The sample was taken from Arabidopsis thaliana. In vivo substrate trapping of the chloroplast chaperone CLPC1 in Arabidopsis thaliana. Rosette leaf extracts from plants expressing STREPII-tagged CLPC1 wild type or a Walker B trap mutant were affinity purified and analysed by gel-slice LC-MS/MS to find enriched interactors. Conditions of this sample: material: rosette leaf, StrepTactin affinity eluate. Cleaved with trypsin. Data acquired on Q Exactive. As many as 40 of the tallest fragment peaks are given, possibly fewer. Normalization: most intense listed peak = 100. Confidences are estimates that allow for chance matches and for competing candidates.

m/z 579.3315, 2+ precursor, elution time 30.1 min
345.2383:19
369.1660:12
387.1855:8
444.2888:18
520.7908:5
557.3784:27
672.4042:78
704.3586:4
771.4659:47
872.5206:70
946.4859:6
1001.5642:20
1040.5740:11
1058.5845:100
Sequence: VGETVDLVGLR (confidence 99%)
Precursor error: +2.8 ppm; Intensity explained: 90%; Stretches of unproven order: V8-R11
Labelled peaks: 387.1855 b4, 444.2888 y4, 520.7908 y10-H2O(2+), 557.3784 y5, 672.4042 y6, 771.4659 y7, 872.5206 y8, 1001.5642 y9, 1040.5740 y10-H2O, 1058.5845 y10